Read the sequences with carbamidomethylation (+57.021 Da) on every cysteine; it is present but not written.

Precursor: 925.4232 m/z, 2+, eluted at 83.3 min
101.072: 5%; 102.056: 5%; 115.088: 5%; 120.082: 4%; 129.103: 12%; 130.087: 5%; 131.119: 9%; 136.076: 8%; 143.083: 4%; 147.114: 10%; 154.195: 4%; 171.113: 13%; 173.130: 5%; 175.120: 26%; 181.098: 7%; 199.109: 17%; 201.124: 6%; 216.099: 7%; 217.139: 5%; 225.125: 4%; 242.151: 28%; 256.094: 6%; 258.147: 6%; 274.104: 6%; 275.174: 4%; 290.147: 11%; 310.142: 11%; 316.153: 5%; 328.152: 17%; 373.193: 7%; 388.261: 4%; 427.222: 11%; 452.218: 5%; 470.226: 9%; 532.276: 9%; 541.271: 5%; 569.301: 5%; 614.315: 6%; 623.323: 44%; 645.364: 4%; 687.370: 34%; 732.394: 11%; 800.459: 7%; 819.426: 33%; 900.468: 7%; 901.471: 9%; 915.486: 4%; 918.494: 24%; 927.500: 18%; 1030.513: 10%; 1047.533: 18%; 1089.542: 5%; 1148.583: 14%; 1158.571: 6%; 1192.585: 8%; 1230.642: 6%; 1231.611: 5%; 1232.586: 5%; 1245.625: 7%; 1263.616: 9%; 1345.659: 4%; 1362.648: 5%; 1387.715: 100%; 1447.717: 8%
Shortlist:
1. SSNTDDSLDDLPSDLQK (prob. 90%)
Modifications: none | Molecular formula: C74H120N20O35 | Calculated mass: 1848.8225 Da | Error: +5.1 ppm | Explained intensity: 15% | Cleavages seen: 9 of 16 | Protein: Uncharacterized protein (CAALFM_C306540CA, A0A1D8PKK7) | Protein positions: 63-79 | Taxon: Candida albicans | Observed mass: 1848.832 Da
Identified fragments:
101.072: 5% imm Q; 102.056: 5% ?; 115.088: 5% ?; 120.082: 4% ?; 129.103: 12% y1-18; 130.087: 5% y1-17; 131.119: 9% ?; 136.076: 8% ?; 143.083: 4% ?; 147.114: 10% y1; 154.195: 4% ?; 171.113: 13% ?; 173.130: 5% ?; 175.120: 26% ?; 181.098: 7% ?; 199.109: 17% ?; 201.124: 6% ?; 216.099: 7% ?; 217.139: 5% ?; 225.125: 4% ?; 242.151: 28% ?; 256.094: 6% ?; 258.147: 6% y2-17; 274.104: 6% ?; 275.174: 4% y2; 290.147: 11% ?; 310.142: 11% ?; 316.153: 5% ?; 328.152: 17% ?; 373.193: 7% ?; 388.261: 4% y3; 427.222: 11% ?; 452.218: 5% ?; 470.226: 9% ?; 532.276: 9% ?; 541.271: 5% ?; 569.301: 5% ?; 614.315: 6% ?; 623.323: 44% ?; 645.364: 4% ?; 687.370: 34% y6; 732.394: 11% ?; 800.459: 7% y7; 819.426: 33% ?; 900.468: 7% ?; 901.471: 9% ?; 915.486: 4% y8; 918.494: 24% ?; 927.500: 18% ?; 1030.513: 10% y9; 1047.533: 18% ?; 1089.542: 5% ?; 1148.583: 14% ?; 1158.571: 6% ?; 1192.585: 8% ?; 1230.642: 6% y11; 1231.611: 5% ?; 1232.586: 5% ?; 1245.625: 7% ?; 1263.616: 9% ?; 1345.659: 4% y12; 1362.648: 5% ?; 1387.715: 100% ?; 1447.717: 8% ?

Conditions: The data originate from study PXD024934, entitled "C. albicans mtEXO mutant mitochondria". Organism: Candida albicans. Sample details: material: isolated mitochondria; extract: FASP trypsin digest. The enzyme used for digestion was trypsin. Spectra were acquired by HCD fragmentation; the instrument was LTQ Orbitrap Elite.